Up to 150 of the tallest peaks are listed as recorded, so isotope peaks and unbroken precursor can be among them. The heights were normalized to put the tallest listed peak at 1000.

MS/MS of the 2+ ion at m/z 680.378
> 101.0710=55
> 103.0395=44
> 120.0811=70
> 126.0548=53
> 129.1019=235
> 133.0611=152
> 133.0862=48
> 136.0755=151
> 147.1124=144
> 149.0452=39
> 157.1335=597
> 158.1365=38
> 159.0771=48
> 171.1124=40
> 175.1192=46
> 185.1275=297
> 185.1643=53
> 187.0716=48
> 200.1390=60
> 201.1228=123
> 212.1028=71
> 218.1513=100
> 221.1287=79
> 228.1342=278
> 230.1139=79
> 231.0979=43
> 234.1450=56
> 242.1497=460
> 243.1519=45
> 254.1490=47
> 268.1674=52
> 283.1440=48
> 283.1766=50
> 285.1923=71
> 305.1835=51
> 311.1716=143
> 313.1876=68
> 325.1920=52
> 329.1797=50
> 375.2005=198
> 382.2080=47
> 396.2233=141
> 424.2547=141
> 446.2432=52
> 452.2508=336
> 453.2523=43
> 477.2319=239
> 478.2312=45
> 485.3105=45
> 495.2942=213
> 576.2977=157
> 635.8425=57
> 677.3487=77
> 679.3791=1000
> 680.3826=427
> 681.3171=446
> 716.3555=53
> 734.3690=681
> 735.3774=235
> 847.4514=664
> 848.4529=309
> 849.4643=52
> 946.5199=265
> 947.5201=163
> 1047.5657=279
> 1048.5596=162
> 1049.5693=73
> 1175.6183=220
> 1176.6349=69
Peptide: ALGATVIGTVGSDAK - confident, 99%
Modified residues: none | Chemical formula: C58H102N16O21 | Monoisotopic mass: 1358.7405 Da | Intensity explained: 57% | Bond coverage: 11 of 14 | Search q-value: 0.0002 | Order not fixed by the main ion series: A1-L2, G11-D13
Fragment annotation: 129.10 (y1-H2O), 147.11 (y1), 157.13 (a2), 158.14 (a2 isotope), 159.08 (int. GT), 171.11 (int. LG), 185.13 (b2), 187.07 (int. DA), 200.14 (y2-H2O), 201.12 (y2-NH3), 212.10 (int. GAT-H2O), 218.15 (y2), 230.11 (int. GAT), 242.15 (b3), 243.15 (b3 isotope), 285.19 (a4), 313.19 (b4), 329.18 (int. GATV), 396.22 (b5-H2O), 477.23 (y5), 478.23 (y5 isotope), 495.29 (b6-H2O), 576.30 (y6), 677.35 (y7), 716.36 (y8-H2O), 734.37 (y8), 735.38 (y8 isotope), 847.45 (y9), 848.45 (y9 isotope), 946.52 (y10), 947.52 (y10 isotope), 1047.57 (y11), 1175.62 (y13)

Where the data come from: The proteins had been digested by trypsin. The spectra come from Q Exactive HF, and fragmentation was by HCD.